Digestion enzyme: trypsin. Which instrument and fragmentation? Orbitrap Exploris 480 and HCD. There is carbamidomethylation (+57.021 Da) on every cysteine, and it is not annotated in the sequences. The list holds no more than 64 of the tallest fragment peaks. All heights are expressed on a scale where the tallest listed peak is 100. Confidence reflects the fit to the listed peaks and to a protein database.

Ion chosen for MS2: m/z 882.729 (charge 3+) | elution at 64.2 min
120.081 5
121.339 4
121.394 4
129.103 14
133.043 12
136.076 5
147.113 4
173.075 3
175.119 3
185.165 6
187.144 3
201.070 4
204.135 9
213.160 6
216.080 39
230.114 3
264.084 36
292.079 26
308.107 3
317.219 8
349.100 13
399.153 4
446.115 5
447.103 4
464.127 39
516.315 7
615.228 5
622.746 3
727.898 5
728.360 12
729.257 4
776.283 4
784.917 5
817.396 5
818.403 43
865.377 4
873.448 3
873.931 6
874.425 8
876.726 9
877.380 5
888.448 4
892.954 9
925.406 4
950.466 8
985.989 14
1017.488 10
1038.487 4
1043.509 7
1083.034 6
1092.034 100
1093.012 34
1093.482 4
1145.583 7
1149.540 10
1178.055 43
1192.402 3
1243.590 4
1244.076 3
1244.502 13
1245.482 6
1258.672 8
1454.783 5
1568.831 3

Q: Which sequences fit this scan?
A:
1) CMGDPDADTDNPVLKEEQDAQIGK (confidence 99%)

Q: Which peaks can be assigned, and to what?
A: 147.113 = y1, 204.135 = y2, 317.219 = y3, 516.315 = y5, 888.448 = y8, 1017.488 = y9, 1145.583 = y10, 1258.672 = y11, 1454.783 = y13, 727.898 = y13(2+), 1568.831 = y14, 784.917 = y14(2+), 892.954 = y16(2+), 950.466 = y17(2+), 985.989 = y18(2+), 1043.509 = y19(2+), 1092.034 = y20(2+), 1149.540 = y21(2+), 1178.055 = y22(2+), 292.079 = b2, 349.100 = b3, 464.127 = b4, 1192.402 = b11, 129.103 = y1-H2O, 1083.034 = y20-H2O(2+), 446.115 = b4-H2O, 133.043 = a1, 264.084 = a2, 876.726 = precursor-H2O(3+), 185.165 = internal-VL-CO, 213.160 = internal-VL, 399.153 = internal-DPDA, 615.228 = internal-PDADTD

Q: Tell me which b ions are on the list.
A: b2, b3, b4 and b11.